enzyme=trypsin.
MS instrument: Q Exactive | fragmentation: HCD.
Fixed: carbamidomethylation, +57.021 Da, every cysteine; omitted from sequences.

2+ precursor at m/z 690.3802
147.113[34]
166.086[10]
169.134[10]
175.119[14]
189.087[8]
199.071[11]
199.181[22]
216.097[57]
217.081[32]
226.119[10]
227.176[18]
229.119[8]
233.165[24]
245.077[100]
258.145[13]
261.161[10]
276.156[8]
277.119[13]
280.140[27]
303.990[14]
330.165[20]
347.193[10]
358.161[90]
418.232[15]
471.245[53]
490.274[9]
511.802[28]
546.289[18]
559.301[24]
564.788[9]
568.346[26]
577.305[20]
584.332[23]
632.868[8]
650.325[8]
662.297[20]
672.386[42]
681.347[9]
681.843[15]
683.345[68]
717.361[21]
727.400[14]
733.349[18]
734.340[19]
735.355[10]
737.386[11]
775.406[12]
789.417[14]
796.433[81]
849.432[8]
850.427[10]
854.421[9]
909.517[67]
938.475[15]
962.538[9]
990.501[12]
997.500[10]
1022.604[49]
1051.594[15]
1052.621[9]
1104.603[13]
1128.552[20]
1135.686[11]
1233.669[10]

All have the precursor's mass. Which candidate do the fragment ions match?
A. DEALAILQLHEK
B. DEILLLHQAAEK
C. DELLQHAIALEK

The answer is B. Matched b and y ions: 8 for A, 19 for B and 13 for C.

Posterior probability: 99%
Annotation: 147.113: y1 | 276.156: y2 | 347.193: y3 | 418.232: y4 | 546.289: y5 | 683.345: y6 | 796.433: y7 | 909.517: y8 | 1022.604: y9 | 511.802: y9^2+ | 1135.686: y10 | 568.346: y10^2+ | 632.868: y11^2+ | 245.077: b2 | 358.161: b3 | 471.245: b4 | 584.332: b5 | 962.538: b8 | 1104.603: b10 | 258.145: y2-H2O | 217.081: a2 | 330.165: a3 | 199.181: internal IL-CO | 227.176: internal IL